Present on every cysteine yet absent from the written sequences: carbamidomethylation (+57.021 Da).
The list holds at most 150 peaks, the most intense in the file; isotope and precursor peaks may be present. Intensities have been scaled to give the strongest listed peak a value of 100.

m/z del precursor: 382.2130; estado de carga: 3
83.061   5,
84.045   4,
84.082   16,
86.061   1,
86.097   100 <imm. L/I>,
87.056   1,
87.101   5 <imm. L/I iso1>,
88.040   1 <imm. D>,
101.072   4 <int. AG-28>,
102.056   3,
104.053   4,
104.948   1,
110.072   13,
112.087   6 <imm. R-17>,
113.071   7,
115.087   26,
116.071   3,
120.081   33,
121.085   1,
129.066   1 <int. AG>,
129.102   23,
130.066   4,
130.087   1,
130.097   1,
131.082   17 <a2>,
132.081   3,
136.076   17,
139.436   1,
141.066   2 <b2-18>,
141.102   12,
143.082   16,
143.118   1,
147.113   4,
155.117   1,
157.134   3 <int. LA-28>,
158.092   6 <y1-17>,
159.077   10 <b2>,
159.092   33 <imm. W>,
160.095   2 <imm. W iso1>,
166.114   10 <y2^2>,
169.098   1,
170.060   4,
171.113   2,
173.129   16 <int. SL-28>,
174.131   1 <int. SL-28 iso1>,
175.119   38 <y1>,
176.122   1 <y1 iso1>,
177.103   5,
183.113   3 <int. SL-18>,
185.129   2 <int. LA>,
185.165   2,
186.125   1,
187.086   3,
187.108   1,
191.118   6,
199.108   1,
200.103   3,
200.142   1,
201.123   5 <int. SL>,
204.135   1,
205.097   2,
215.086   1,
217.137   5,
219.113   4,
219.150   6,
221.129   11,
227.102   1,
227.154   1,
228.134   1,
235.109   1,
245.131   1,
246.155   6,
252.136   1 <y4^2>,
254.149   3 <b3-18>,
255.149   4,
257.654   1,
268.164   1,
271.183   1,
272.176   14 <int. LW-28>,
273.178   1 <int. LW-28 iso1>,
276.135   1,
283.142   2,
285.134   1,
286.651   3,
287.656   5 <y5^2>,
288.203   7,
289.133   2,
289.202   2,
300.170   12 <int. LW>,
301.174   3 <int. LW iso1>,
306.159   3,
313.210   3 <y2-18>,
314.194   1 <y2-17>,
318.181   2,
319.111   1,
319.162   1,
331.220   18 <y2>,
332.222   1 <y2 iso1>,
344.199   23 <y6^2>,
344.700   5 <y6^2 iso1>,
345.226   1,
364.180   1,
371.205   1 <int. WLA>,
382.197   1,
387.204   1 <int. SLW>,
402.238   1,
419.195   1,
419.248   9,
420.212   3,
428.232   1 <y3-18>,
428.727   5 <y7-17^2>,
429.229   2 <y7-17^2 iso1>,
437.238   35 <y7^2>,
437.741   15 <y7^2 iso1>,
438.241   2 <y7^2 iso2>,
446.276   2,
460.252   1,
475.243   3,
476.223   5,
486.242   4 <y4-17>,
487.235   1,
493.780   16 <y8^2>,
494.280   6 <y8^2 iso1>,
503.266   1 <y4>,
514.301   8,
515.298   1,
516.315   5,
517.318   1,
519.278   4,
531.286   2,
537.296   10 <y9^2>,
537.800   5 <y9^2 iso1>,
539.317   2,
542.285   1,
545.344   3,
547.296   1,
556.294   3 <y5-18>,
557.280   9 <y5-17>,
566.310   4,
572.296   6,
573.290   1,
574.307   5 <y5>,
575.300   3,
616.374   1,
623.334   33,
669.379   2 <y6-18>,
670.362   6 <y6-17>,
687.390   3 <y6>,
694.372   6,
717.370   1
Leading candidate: ASLWLAGDRR
Confidence: 0.99
Other possibilities: n/a
PTMs: none | Molecular formula: C50H81N17O14 | Monoisotopic mass: 1143.6149 Da | Precursor error: +2.0 ppm | Matched intensity: 54% | Cleavages seen: 8 of 9 | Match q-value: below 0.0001 | Source protein: Alpha-2-macroglobulin (MXAN_2417, Q1D9N6) | Position in protein: 1594-1603 | Taxon: Myxococcus xanthus
Another precursor seems to contribute: AAGFLMR (2+, m/z 383.21): 143.082 -> b2, 200.103 -> b3, 306.159 -> y2, 460.252 -> b5, 566.310 -> y4, 623.334 -> y5, 694.372 -> y6

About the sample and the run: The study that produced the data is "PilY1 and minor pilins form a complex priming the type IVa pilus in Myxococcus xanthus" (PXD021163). Sample origin: Myxococcus xanthus DK 1622. The sample: strain: DK1622 derivative. Cleaved with trypsin. The experiment used Q Exactive as its mass spectrometer.